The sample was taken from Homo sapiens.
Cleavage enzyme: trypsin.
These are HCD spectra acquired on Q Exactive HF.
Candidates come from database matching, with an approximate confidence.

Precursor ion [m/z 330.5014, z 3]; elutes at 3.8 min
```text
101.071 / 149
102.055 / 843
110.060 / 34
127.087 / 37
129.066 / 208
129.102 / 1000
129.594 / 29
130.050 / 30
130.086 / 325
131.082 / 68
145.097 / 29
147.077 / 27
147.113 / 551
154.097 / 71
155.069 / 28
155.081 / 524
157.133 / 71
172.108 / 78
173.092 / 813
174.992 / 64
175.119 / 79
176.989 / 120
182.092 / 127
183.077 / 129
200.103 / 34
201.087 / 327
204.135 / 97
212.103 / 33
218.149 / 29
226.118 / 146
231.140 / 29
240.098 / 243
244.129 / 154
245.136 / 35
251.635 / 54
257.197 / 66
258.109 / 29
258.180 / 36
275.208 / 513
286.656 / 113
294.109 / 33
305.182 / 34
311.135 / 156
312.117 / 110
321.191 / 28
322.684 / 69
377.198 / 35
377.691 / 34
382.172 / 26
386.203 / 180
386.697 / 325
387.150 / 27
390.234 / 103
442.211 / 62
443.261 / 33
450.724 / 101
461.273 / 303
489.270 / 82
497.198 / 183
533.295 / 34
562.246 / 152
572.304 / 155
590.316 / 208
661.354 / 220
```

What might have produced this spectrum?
{"AEQAEADKK": "98%"}

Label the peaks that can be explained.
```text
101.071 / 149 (imm(Q))
102.055 / 843 (imm(E))
110.060 / 34 (none)
127.087 / 37 (none)
129.066 / 208 (none)
129.102 / 1000 (y1-H2O)
129.594 / 29 (y2-NH3^2+)
130.050 / 30 (none)
130.086 / 325 (y1-NH3)
131.082 / 68 (none)
145.097 / 29 (none)
147.077 / 27 (none)
147.113 / 551 (y1)
154.097 / 71 (none)
155.069 / 28 (none)
155.081 / 524 (none)
157.133 / 71 (none)
172.108 / 78 (internal QA-CO)
173.092 / 813 (a2)
174.992 / 64 (none)
175.119 / 79 (none)
176.989 / 120 (none)
182.092 / 127 (none)
183.077 / 129 (b2-H2O)
200.103 / 34 (internal QA)
201.087 / 327 (b2)
204.135 / 97 (none)
212.103 / 33 (none)
218.149 / 29 (none)
226.118 / 146 (none)
231.140 / 29 (y4^2+)
240.098 / 243 (internal EQ-H2O)
244.129 / 154 (internal DK)
245.136 / 35 (none)
251.635 / 54 (none)
257.197 / 66 (y2-H2O)
258.109 / 29 (internal EQ)
258.180 / 36 (y2-NH3)
275.208 / 513 (y2)
286.656 / 113 (y5-H2O^2+)
294.109 / 33 (none)
305.182 / 34 (none)
311.135 / 156 (b3-H2O)
312.117 / 110 (b3-NH3)
321.191 / 28 (none)
322.684 / 69 (none)
377.198 / 35 (none)
377.691 / 34 (none)
382.172 / 26 (b4-H2O)
386.203 / 180 (y7-H2O^2+)
386.697 / 325 (y7-NH3^2+)
387.150 / 27 (internal AEAD)
390.234 / 103 (y3)
442.211 / 62 (none)
443.261 / 33 (y4-H2O)
450.724 / 101 (y8-H2O^2+)
461.273 / 303 (y4)
489.270 / 82 (none)
497.198 / 183 (none)
533.295 / 34 (none)
562.246 / 152 (none)
572.304 / 155 (y5-H2O)
590.316 / 208 (y5)
661.354 / 220 (y6)
```

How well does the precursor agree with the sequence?
Calc. m/z 330.5015, error -0.2 ppm.